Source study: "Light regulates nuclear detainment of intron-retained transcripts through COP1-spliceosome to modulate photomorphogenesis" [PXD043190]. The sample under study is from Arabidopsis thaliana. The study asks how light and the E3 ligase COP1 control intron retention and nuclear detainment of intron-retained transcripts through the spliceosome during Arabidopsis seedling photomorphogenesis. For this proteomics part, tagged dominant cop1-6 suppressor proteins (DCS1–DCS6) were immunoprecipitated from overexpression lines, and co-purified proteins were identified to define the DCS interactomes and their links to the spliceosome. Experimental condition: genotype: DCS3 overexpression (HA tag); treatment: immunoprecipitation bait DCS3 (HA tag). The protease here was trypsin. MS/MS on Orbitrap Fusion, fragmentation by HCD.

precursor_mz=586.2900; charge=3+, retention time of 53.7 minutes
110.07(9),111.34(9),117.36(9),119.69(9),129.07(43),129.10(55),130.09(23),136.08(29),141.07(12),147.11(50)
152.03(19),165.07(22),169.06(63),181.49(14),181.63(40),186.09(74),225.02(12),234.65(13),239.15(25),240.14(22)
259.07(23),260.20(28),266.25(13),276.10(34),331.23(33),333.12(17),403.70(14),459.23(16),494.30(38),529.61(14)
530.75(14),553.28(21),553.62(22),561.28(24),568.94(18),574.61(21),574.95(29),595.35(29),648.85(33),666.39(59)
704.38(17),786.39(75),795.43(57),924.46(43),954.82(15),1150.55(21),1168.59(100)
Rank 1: GQM[+15.9949]QKPFEEATYALK (99%)
Elemental formula: C78H121N19O25S
Precursor error: -1.1 ppm
Share of listed intensity explained: 62%
Backbone bonds with an ion: 12 of 14
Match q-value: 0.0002
Taxon: Arabidopsis thaliana
Neutral mass: 1755.848 Da
Ion assignments: 147.11 is y_1; 260.20 is y_2; 331.23 is y_3; 494.30 is y_4; 595.35 is y_5; 666.39 is y_6; 795.43 is y_7; 924.46 is y_8; 1168.59 is y_10; 648.85 is y_11++; 786.39 is y_13++; 186.09 is b_2; 333.12 is b_3; 129.10 is y_1-H2O; 130.09 is y_1-NH3; 704.38 is y_12-NH3++; 169.06 is b_2-NH3; 276.10 is int QM[+15.9949]; 136.08 is imm. Y